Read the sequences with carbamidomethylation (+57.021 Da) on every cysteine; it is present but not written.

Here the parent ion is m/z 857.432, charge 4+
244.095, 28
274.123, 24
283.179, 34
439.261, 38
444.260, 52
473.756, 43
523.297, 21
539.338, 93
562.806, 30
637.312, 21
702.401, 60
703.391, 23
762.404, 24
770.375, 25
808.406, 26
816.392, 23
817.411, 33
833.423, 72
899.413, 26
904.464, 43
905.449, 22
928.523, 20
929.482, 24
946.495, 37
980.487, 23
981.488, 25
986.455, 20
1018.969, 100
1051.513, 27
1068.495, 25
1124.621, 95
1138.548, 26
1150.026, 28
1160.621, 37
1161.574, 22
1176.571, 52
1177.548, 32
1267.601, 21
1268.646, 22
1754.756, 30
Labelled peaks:
mz,ion
539.338,y5
702.401,y6 +Y
817.411,y7 +D
904.464,y8 +S
1051.513,y9 +F
1138.548,y10 +S
1267.601,y11 +E
1754.756,y15
1018.969,y18^2 +PGK
833.423,b8
946.495,b9 +I
473.756,b9^2
523.297,b10^2 +V
816.392,b8-NH3
929.482,b9-NH3
637.312,b12-H2O^2
244.095,int. GDA
283.179,int. PGK
Interpretation: FLK(carb)SGDAAIVDMVPGKPMCVESFSDYPPLGR [0.20]; (carb)-FLKSGDAAIVDMVPGKPMCVESFSDYPPLGR [0.10]
Too few site-determining ions to place the modification firmly.
Neutral mass: 3425.699 Da

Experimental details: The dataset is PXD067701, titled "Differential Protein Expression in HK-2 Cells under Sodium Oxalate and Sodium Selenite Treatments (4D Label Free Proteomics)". Sample source (organism): Homo sapiens. Experimental condition: strain: HK-2; material: cells; treatment: sodium oxalate. The proteins underwent trypsin digestion. Spectra were recorded on Q Exactive using HCD fragmentation.